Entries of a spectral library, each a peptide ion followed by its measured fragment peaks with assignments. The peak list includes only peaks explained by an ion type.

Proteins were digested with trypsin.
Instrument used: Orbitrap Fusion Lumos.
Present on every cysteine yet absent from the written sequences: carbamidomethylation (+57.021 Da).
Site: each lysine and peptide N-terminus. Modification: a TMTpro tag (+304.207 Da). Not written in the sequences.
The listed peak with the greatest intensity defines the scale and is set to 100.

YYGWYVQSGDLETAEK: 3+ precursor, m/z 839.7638
[136.0754,28] imm. Y;[216.0974,5] QS internal;[228.1342,13] VQ internal;[243.1330,14] LE internal;[260.0878,10] SGD internal;
[305.2145,14] cleaved tag;[388.1452,14] QSGD internal;[440.2807,6] a1;[451.3192,76] y1;[468.2769,32] b1;
[562.3531,9] y2-H2O;[580.3606,78] y2;[631.3371,18] b2;[651.3979,46] y3;[688.3604,54] b3;
[752.4463,55] y4;[846.4457,32] a4;[863.4784,15] y5-H2O;[874.4404,100] b4;[881.4853,22] y5;
[1009.5125,12] a5;[1037.5009,82] b5;[1136.5719,46] b6;[1166.6143,6] y8;[1253.6512,11] y9;
[1264.6230,10] b7;[1265.6270,14] b7+i;[1351.6654,5] b8
Estimated confidence: confident

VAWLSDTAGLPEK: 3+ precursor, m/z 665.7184
[230.1128,4] TAG internal;[305.2146,5] cleaved tag;[339.2099,30] y3²⁺;[404.2811,21] b1;[451.3187,40] y1;
[475.3181,29] b2;[562.3501,4] y2-H2O;[580.3610,23] y2;[633.4018,6] a3;[661.3974,54] b3;
[677.4131,100] y3;[746.4850,3] a4;[774.4816,39] b4;[847.5189,6] y5;[861.5116,9] b5;
[976.5419,12] b6;[1204.6343,6] y9-NH3;[1205.6460,13] b9
Estimated confidence: confident

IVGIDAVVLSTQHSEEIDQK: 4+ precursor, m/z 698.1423
[286.1387,19] GID internal;[305.2136,13] cleaved tag;[385.2069,19] VGID internal;[418.2979,44] b1;[451.3192,100] y1;
[517.3655,43] b2;[562.3500,22] y2-NH3;[574.3870,55] b3;[579.3752,32] y2;[645.3334,18] y8²⁺;
[687.4729,16] b4;[694.4035,40] y3;[794.3961,9] y11-H2O²⁺;[802.4964,65] b5;[803.4055,30] y11²⁺;
[807.4840,13] y4;[859.9461,40] y12²⁺;[873.5342,99] b6;[909.4796,18] y13²⁺;[930.5190,28] p³⁺;
[936.5328,10] y5;[972.6080,31] b7;[992.0391,26] b16²⁺;[1065.5792,10] y6;[1071.6711,11] b8;
[1152.6080,13] y7
Estimated confidence: confident

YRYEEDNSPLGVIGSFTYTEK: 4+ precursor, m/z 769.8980
[120.0805,13] imm. F;[136.0755,10] imm. Y;[237.1228,7] TY-CO internal;[249.1226,4] FT internal;[265.1182,5] TY internal;
[305.2162,5] cleaved tag;[451.3198,44] y1;[464.2570,3] y5-H2O²⁺;[562.3503,5] y2-H2O;[580.3612,34] y2;
[580.7788,11] b6²⁺;[637.8030,6] b7²⁺;[672.3120,12] b8-H2O²⁺;[681.3179,26] b8²⁺;[681.4102,40] y3;
[786.3843,18] b10²⁺;[814.8966,100] b11²⁺;[844.4724,14] y4;[864.4296,65] b12²⁺;[920.9721,10] b13²⁺;
[945.5218,11] y5;[949.4850,10] b14²⁺;[983.9928,8] b15-H2O²⁺;[984.4982,14] b15-H2O²⁺+i;[1108.0626,4] b17-H2O²⁺;
[1361.6407,6] b8
Estimated confidence: confident

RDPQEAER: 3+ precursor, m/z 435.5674
[175.1191,22] y1;[288.6749,30] b2²⁺;[375.1985,21] y3;[465.7493,18] b5²⁺;[501.2708,16] b6²⁺;
[504.2411,19] y4;[559.3157,27] b2-NH3;[565.7891,10] b7²⁺;[615.2727,15] y5-NH3;[632.2980,8] y5;
[729.3506,100] y6;[844.3815,13] y7
Estimated confidence: confident

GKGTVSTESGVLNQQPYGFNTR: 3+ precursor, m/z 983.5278
[175.1186,7] y1;[276.1660,4] y2;[305.2127,4] cleaved tag;[362.2337,3] b1;[373.1836,4] y3-NH3;
[390.2088,10] y3;[397.7712,3] b2²⁺;[476.8063,14] b4²⁺;[526.3399,19] b5²⁺;[537.2764,5] y4;
[569.8560,13] b6²⁺;[594.2981,19] y5;[620.3804,8] b7²⁺;[675.8992,3] b8-H2O²⁺;[684.9012,26] b8²⁺;
[728.4175,16] b9²⁺;[747.9227,12] b10-H2O²⁺;[756.9277,60] b10²⁺;[757.3585,5] y6;[806.4618,48] b11²⁺;
[837.3877,10] y7-NH3;[854.4133,100] y7;[863.0037,22] b12²⁺;[920.0250,15] b13²⁺;[977.8553,16] p-NH3³⁺;
[1039.5714,5] b15-NH3²⁺;[1048.0841,8] b15²⁺;[1051.6749,5] b5;[1093.5061,7] y9-NH3;[1110.5304,17] y9;
[1224.5728,31] y10;[1337.6581,25] y11;[1436.7274,5] y12;[1493.7466,8] y13;[1494.7437,9] y13+i;
[1580.7802,11] y14;[1611.9105,4] b11;[1709.8281,4] y15;[1810.8667,5] y16;[1811.8739,6] y16+i;
[1897.8992,8] y17;[1898.9038,12] y17+i
Estimated confidence: confident